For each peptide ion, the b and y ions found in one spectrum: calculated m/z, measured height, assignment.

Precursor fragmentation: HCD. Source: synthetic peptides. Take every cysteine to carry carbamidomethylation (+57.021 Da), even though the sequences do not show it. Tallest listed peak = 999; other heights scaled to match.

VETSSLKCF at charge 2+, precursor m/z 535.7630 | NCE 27
166.086	260	y1
229.118	729	b2
326.117	120	y2
330.166	80	b3
371.184	210	y6^2
421.707	40	y7^2
454.212	130	y3
486.229	50	y8^2
567.296	110	y4
654.328	210	y5
741.360	280	y6
842.408	999	y7
905.440	70	b8
971.450	180	y8

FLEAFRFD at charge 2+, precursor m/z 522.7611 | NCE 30
134.045	30	y1
261.160	220	b2
281.113	30	y2
390.202	40	b3
437.214	40	y3
584.283	130	y4
655.320	310	y5
784.362	999	y6
897.446	130	y7

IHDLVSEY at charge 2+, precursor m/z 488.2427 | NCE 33
182.081	999	y1
240.134	10	b4^2
251.150	290	b2
311.124	20	y2
366.177	629	b3
479.261	450	b4
578.330	310	b5
665.362	100	b6
794.404	70	b7

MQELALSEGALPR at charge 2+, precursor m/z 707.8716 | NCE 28
175.119	30	y1
260.106	639	b2
272.172	360	y2
385.256	130	y3
389.149	589	b3
456.293	40	y4
502.233	160	b4
513.314	290	y5
573.270	190	b5
642.357	270	y6
686.354	90	b6
729.389	949	y7
773.386	40	b7
842.473	939	y8
902.429	10	b8
913.510	999	y9
1026.594	549	y10
1030.487	30	b10
1143.571	20	b11
1155.637	919	y11
1283.695	30	y12

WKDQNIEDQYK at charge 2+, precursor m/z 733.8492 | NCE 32
147.113	250	y1
310.176	330	y2
315.182	230	b2
430.208	190	b3
438.235	240	y3
457.722	10	b7^2
515.235	20	b8^2
553.262	340	y4
558.267	40	b4
579.265	20	b9^2
640.810	619	y10^2
672.310	50	b5
682.304	430	y5
785.394	50	b6
795.388	200	y6
909.431	250	y7
914.437	40	b7
1029.464	70	b8
1037.490	180	y8
1152.517	999	y9
1157.522	70	b9
1280.612	80	y10
1320.585	20	b10

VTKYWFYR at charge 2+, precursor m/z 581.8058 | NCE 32
175.119	170	y1
201.123	100	b2
338.182	40	y2
481.748	340	y6^2
485.251	140	y3
492.282	50	b4
671.330	529	y4
834.393	999	y5
962.488	719	y6
988.493	20	b7

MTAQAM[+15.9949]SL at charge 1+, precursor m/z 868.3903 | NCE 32
219.134	100	y2
233.095	999	b2
304.133	310	b3
366.169	759	y3
432.191	879	b4
437.206	430	y4
503.228	989	b5
565.265	220	y5
636.302	140	y6
650.264	210	b6

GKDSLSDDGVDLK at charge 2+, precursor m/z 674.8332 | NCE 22
186.124	500	b2
260.197	999	y2
501.267	250	b5
848.400	500	y8
1089.469	749	b11
1163.543	500	y11

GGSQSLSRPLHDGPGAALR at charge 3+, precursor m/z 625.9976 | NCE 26
175.119	120	y1
202.082	70	b3
292.679	40	y6^2
330.141	50	b4
417.173	60	b5
447.233	180	y9^2
530.257	50	b6
552.301	170	y11^2
560.797	220	b11^2
584.352	160	y6
617.289	70	b7
618.310	300	b12^2
630.352	160	y12^2
641.373	460	y7
646.821	200	b13^2
673.868	569	y13^2
730.410	370	y14^2
756.400	400	y8
773.390	100	b8
773.926	999	y15^2
837.955	170	y16^2
851.437	40	b18^2
881.471	30	y17^2
893.459	40	y9
983.527	160	b10
1103.596	40	y11

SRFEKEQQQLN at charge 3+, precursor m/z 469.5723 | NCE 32
133.061	999	y1
244.140	210	b2
453.227	260	b7^2
508.754	230	y8^2
517.257	280	b8^2
520.251	519	b4
581.286	210	b9^2
648.346	100	b5
777.389	100	b6